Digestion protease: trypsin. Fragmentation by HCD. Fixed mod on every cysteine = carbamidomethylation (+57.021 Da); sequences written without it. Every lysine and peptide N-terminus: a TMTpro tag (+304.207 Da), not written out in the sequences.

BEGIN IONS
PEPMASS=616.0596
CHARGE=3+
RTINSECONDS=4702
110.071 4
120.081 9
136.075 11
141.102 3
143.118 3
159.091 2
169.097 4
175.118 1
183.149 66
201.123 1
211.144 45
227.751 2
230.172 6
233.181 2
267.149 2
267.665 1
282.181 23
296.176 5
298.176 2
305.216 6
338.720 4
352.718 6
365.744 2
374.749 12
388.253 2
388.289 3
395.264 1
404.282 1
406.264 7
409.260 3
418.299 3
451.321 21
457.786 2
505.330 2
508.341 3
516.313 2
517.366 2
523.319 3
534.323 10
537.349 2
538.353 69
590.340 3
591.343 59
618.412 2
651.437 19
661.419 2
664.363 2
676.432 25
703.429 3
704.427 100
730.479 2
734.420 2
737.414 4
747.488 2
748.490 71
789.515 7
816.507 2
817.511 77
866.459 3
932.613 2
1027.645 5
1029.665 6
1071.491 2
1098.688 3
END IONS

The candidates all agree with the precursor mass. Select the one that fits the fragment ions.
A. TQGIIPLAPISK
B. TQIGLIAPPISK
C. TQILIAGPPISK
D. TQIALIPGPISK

Answer: A

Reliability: 99%
Identified fragments:
int(AP-28): 141.10
int(AP): 169.10
int(IP-28): 183.15
int(IS): 201.12
int(IP): 211.14
int(PLA): 282.18
int(PIS): 298.18
tag ion: 305.22
y4-18^2+: 365.74
y4^2+: 374.75
int(IPLA): 395.26
b1: 406.26
y1: 451.32
b2-18: 516.31
b2: 534.32
y2: 538.35
b3: 591.34
y3: 651.44
a4: 676.43
b4: 704.43
y4-18: 730.48
y4: 748.49
a5: 789.52
b5: 817.51
y6: 932.61
b7: 1027.65
y7: 1029.67
b8: 1098.69